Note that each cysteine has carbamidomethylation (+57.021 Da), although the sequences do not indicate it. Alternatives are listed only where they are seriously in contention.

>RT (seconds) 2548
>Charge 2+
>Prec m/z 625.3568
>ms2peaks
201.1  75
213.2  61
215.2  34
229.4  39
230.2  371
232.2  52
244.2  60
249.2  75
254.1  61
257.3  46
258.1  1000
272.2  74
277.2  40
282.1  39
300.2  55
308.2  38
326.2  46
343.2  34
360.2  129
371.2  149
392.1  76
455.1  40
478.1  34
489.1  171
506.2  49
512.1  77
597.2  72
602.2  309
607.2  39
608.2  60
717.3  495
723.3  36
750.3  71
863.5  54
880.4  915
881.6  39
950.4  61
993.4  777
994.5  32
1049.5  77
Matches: {"VTVSLYETLPK": "fairly confident, 90%"}
Modified residues: none
Molecular formula: C58H96N12O18
Theoretical neutral mass: 1248.6966 Da
Precursor error: +2.0 ppm
Bond coverage: 5 of 10
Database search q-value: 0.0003
Protein's organism: Bacillus subtilis
Order taken from the database: V1-T2, Y6-L9, P10-K11
Marked peaks: [(201.1, "b2"), (244.2, "y2"), (272.2, "a3"), (282.1, "b3-H2O"), (300.2, "b3"), (750.3, "y6"), (863.5, "y7"), (950.4, "y8"), (1049.5, "y9")]

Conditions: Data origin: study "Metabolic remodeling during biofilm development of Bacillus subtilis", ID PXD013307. Source organism: Bacillus subtilis subsp. subtilis NCIB 3610 = ATCC 6051 = DSM 10. Experimental condition: strain: NCIB 3610; material: pellicle biofilm cells; time: 28 h. Proteins were subjected to digestion with trypsin. Precursor fragmentation: HCD. MS2 resolution: low (0.5 m/z tolerance).